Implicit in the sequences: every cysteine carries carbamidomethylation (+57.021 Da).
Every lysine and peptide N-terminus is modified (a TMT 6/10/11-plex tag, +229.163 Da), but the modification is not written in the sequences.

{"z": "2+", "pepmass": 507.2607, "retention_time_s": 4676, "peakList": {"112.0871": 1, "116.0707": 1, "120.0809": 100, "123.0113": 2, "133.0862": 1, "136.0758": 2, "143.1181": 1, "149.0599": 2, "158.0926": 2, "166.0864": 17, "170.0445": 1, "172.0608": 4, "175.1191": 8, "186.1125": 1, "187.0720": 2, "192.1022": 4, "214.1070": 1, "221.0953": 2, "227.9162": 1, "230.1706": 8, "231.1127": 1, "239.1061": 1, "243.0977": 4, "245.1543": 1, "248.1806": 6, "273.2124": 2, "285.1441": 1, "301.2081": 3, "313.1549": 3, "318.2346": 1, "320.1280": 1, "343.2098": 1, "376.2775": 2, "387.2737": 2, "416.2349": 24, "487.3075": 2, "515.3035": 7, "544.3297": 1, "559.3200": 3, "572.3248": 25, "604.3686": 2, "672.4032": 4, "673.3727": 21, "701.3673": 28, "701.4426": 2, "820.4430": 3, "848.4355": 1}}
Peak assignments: F immonium 120.0809 | y1 166.0864 | GE internal 187.0720 | tag ion 230.1706 | a1 273.2124 | b1 301.2081 | y2 313.1549 | b2 416.2349 | a3 487.3075 | b3 515.3035 | a4 544.3297 | b4 572.3248 | a5 673.3727 | b5 701.3673 | a6 820.4430 | b6 848.4355
Call: ADVGEFF
Est. probability: 0.99
Molecular formula: C45[13C]4H69N8[15N]O14
Calculated monoisotopic mass: 1012.5069 Da
Mass error: -0.0 ppm
Share of listed intensity explained: 79%
Species: Homo sapiens
Residues whose order the peaks leave open: none

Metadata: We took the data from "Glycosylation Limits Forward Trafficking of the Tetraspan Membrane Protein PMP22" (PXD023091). Organism: Homo sapiens. Conditions of this sample: strain: HEK293; material: cell lysate; treatment: anti-myc co-immunoprecipitation (PMP22 bait); extract: anti-myc immunoprecipitate; method: TMT 6-plex, MudPIT LC-MS/MS. Digestion of the proteins employed trypsin. The method of fragmentation was HCD.